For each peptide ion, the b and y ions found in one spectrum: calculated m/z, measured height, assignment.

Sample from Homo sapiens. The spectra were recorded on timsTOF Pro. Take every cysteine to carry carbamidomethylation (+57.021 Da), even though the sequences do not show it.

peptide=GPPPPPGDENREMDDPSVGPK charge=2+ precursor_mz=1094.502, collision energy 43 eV
* mz 400.255; height 438; annotation y4
* mz 584.340; height 999; annotation y6
* mz 699.367; height 964; annotation y7
* mz 715.341; height 456; annotation b8
* mz 1230.578; height 421; annotation y11
* mz 1604.665; height 386; annotation b15

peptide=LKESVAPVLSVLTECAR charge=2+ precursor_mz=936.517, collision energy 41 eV
* mz 242.186; height 749; annotation b2
* mz 458.261; height 479; annotation b4
* mz 557.329; height 666; annotation b5
* mz 628.366; height 978; annotation b6
* mz 636.277; height 479; annotation y5
* mz 824.488; height 999; annotation b8
* mz 848.429; height 562; annotation y7
* mz 935.461; height 978; annotation y8
* mz 1244.667; height 812; annotation y11
* mz 1315.704; height 250; annotation y12

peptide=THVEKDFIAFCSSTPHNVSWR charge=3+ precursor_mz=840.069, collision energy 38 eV
* mz 239.114; height 652; annotation b2
* mz 338.182; height 319; annotation b3
* mz 361.198; height 531; annotation y2
* mz 448.230; height 999; annotation y3
* mz 467.225; height 517; annotation b4
* mz 485.753; height 369; annotation b8++
* mz 498.754; height 234; annotation y8++
* mz 521.272; height 234; annotation b9++
* mz 547.299; height 241; annotation y4
* mz 585.786; height 496; annotation y10++
* mz 594.806; height 262; annotation b10++
* mz 595.320; height 78; annotation b5
* mz 661.342; height 71; annotation y5
* mz 665.802; height 390; annotation y11++
* mz 674.821; height 71; annotation b11++
* mz 710.347; height 418; annotation b6
* mz 739.336; height 361; annotation y12++
* mz 798.401; height 312; annotation y6
* mz 812.377; height 71; annotation b14++
* mz 857.415; height 347; annotation b7
* mz 895.453; height 687; annotation y7
* mz 904.930; height 326; annotation y15++
* mz 929.433; height 439; annotation b16++
* mz 962.444; height 383; annotation y16++
* mz 970.499; height 617; annotation b8
* mz 986.455; height 213; annotation b17++
* mz 996.501; height 191; annotation y8
* mz 1026.491; height 156; annotation y17++
* mz 1041.536; height 312; annotation b9
* mz 1079.505; height 170; annotation b19++
* mz 1083.533; height 298; annotation y9
* mz 1091.013; height 340; annotation y18++
* mz 1140.547; height 163; annotation y19++
* mz 1170.565; height 170; annotation y10
* mz 1188.605; height 213; annotation b10
* mz 1435.667; height 248; annotation b12

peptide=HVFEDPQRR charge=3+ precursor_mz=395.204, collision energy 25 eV
* mz 237.135; height 558; annotation b2
* mz 278.669; height 999; annotation y4++
* mz 331.220; height 418; annotation y2
* mz 384.203; height 318; annotation b3
* mz 400.704; height 542; annotation y6++
* mz 459.279; height 294; annotation y3
* mz 474.238; height 488; annotation y7++
* mz 505.246; height 527; annotation b8++
* mz 513.246; height 449; annotation b4
* mz 523.773; height 85; annotation y8++
* mz 556.331; height 372; annotation y4
* mz 628.273; height 658; annotation b5
* mz 800.401; height 85; annotation y6
* mz 947.469; height 341; annotation y7

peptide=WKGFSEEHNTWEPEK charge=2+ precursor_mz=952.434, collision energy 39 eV
* mz 315.182; height 457; annotation b2
* mz 372.203; height 530; annotation b3
* mz 373.208; height 999; annotation y3
* mz 502.251; height 626; annotation y4
* mz 519.271; height 120; annotation b4
* mz 688.330; height 710; annotation y5
* mz 903.421; height 541; annotation y7
* mz 1385.597; height 541; annotation y11
* mz 1531.660; height 301; annotation b12
* mz 1589.687; height 277; annotation y13

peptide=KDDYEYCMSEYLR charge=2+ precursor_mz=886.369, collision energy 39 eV
* mz 359.156; height 310; annotation b3
* mz 451.266; height 742; annotation y3
* mz 522.219; height 688; annotation b4
* mz 580.309; height 149; annotation y4
* mz 651.262; height 135; annotation b5
* mz 667.341; height 661; annotation y5
* mz 798.381; height 999; annotation y6
* mz 814.325; height 945; annotation b6
* mz 958.412; height 500; annotation y7

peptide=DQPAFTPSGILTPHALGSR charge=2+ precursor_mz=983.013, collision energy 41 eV
* mz 244.093; height 835; annotation b2
* mz 319.172; height 126; annotation y3
* mz 341.146; height 164; annotation b3
* mz 412.183; height 480; annotation b4
* mz 432.257; height 734; annotation y4
* mz 503.294; height 911; annotation y5
* mz 559.251; height 898; annotation b5
* mz 660.299; height 936; annotation b6
* mz 737.405; height 582; annotation y7
* mz 838.453; height 417; annotation y8
* mz 844.384; height 139; annotation b8
* mz 901.405; height 126; annotation b9
* mz 951.537; height 999; annotation y9
* mz 1014.489; height 569; annotation b10
* mz 1064.621; height 354; annotation y10
* mz 1121.643; height 278; annotation y11
* mz 1127.573; height 253; annotation b11
* mz 1228.621; height 139; annotation b12
* mz 1305.727; height 519; annotation y13
* mz 1406.775; height 582; annotation y14
* mz 1624.881; height 291; annotation y16

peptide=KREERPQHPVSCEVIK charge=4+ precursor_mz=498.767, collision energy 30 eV
* mz 260.197; height 83; annotation y2
* mz 285.203; height 32; annotation b2
* mz 350.198; height 243; annotation b5++
* mz 368.189; height 256; annotation y6++
* mz 414.246; height 74; annotation b3
* mz 466.250; height 109; annotation y8++
* mz 488.308; height 138; annotation y4
* mz 531.284; height 999; annotation b8++
* mz 543.289; height 35; annotation b4
* mz 579.810; height 163; annotation b9++
* mz 629.344; height 256; annotation b10++
* mz 648.339; height 192; annotation y5
* mz 672.860; height 83; annotation b11++
* mz 699.390; height 138; annotation b5
* mz 725.385; height 352; annotation y12++
* mz 735.371; height 70; annotation y6
* mz 796.442; height 83; annotation b6
* mz 817.397; height 32; annotation b13++
* mz 834.439; height 157; annotation y7
* mz 854.428; height 83; annotation y14++
* mz 866.931; height 160; annotation b14++
* mz 924.501; height 32; annotation b7
* mz 932.478; height 32; annotation y15++
* mz 1068.551; height 368; annotation y9

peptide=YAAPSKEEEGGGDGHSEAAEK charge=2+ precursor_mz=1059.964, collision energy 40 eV
* mz 418.230; height 740; annotation y4
* mz 634.304; height 259; annotation y6
* mz 747.367; height 284; annotation b7
* mz 876.410; height 136; annotation b8
* mz 1062.474; height 999; annotation b10

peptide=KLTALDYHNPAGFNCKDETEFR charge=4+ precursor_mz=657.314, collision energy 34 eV
* mz 226.119; height 236; annotation y3++
* mz 242.186; height 203; annotation b2
* mz 322.187; height 569; annotation y2
* mz 343.234; height 53; annotation b3
* mz 414.271; height 125; annotation b4
* mz 451.230; height 294; annotation y3
* mz 462.725; height 241; annotation y7++
* mz 471.756; height 285; annotation b8++
* mz 527.355; height 275; annotation b5
* mz 528.777; height 405; annotation b9++
* mz 542.740; height 396; annotation y8++
* mz 552.278; height 290; annotation y4
* mz 577.304; height 227; annotation b10++
* mz 599.761; height 101; annotation y9++
* mz 612.822; height 97; annotation b11++
* mz 641.333; height 367; annotation b12++
* mz 642.382; height 676; annotation b6
* mz 673.296; height 270; annotation y10++
* mz 681.320; height 497; annotation y5
* mz 701.806; height 299; annotation y11++
* mz 714.867; height 222; annotation b13++
* mz 737.325; height 208; annotation y12++
* mz 771.889; height 517; annotation b14++
* mz 785.851; height 748; annotation y13++
* mz 796.347; height 690; annotation y6
* mz 805.445; height 304; annotation b7
* mz 842.873; height 275; annotation y14++
* mz 851.904; height 159; annotation b15++
* mz 911.402; height 169; annotation y15++
* mz 924.442; height 999; annotation y7
* mz 942.504; height 357; annotation b8
* mz 992.934; height 198; annotation y16++
* mz 1050.447; height 169; annotation y17++
* mz 1084.473; height 48; annotation y8
* mz 1106.990; height 174; annotation y18++
* mz 1142.508; height 130; annotation y19++
* mz 1193.032; height 270; annotation y20++
* mz 1198.516; height 121; annotation y9
* mz 1281.659; height 145; annotation b12
* mz 1402.606; height 208; annotation y11

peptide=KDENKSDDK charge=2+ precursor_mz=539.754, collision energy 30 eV
* mz 244.129; height 999; annotation b2
* mz 464.199; height 394; annotation y4
* mz 487.215; height 894; annotation b4
* mz 615.310; height 412; annotation b5
* mz 817.369; height 403; annotation b7
* mz 835.379; height 639; annotation y7
* mz 932.396; height 500; annotation b8
* mz 950.406; height 920; annotation y8

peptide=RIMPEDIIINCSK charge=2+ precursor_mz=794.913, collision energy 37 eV
* mz 234.145; height 518; annotation y2
* mz 394.175; height 245; annotation y3
* mz 401.233; height 345; annotation b3
* mz 498.286; height 463; annotation b4
* mz 508.218; height 400; annotation y4
* mz 621.302; height 518; annotation y5
* mz 627.328; height 263; annotation b5
* mz 734.387; height 218; annotation y6
* mz 742.355; height 999; annotation b6
* mz 847.471; height 91; annotation y7
* mz 855.439; height 645; annotation b7
* mz 962.498; height 91; annotation y8
* mz 968.523; height 390; annotation b8
* mz 1081.607; height 91; annotation b9
* mz 1195.650; height 100; annotation b10
* mz 1355.681; height 91; annotation b11

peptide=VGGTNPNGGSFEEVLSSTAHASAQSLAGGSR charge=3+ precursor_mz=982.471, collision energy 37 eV
* mz 429.209; height 333; annotation b5
* mz 526.262; height 400; annotation b6
* mz 640.305; height 433; annotation b7
* mz 657.331; height 483; annotation y14++
* mz 697.326; height 183; annotation b8
* mz 846.443; height 816; annotation y9
* mz 933.475; height 200; annotation y10
* mz 971.451; height 166; annotation b20++
* mz 979.482; height 350; annotation y20++
* mz 988.448; height 816; annotation b11
* mz 1210.575; height 999; annotation y25++
* mz 1259.102; height 733; annotation y26++

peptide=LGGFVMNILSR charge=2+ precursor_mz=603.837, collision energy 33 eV
* mz 228.134; height 292; annotation b3
* mz 262.151; height 737; annotation y2
* mz 375.203; height 390; annotation b4
* mz 375.235; height 426; annotation y3
* mz 474.271; height 311; annotation b5
* mz 488.319; height 329; annotation y4
* mz 602.362; height 652; annotation y5
* mz 605.312; height 238; annotation b6
* mz 719.354; height 347; annotation b7
* mz 733.403; height 999; annotation y6
* mz 832.471; height 615; annotation y7
* mz 979.539; height 183; annotation y8
* mz 1036.561; height 201; annotation y9
* mz 1093.582; height 761; annotation y10